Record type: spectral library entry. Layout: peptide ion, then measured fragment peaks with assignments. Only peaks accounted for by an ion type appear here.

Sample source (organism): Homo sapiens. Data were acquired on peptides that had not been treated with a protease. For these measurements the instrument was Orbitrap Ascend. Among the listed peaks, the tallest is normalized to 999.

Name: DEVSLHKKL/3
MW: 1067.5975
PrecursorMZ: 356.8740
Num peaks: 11
110.071 289 imm(H)
132.102 138 y1
217.082 479 a2
260.197 118 y2
319.721 100 y5(2+)
338.182 124 int SLH
388.291 162 y3
412.771 339 y7(2+)
468.286 126 y8-18(2+)
525.350 287 y4
725.468 999 y6
Match confidence: 0.99

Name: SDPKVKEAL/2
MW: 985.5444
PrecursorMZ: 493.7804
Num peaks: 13
132.102 22 y1
175.072 21 a2
201.087 12 int EA
203.067 28 b2
203.139 19 y2
226.156 37 int PK
428.216 13 b4
460.278 17 y4
559.345 57 y5
653.399 47 int PKVKEA
687.441 52 y6
766.482 53 y7-18
784.497 999 y7
Match confidence: 0.99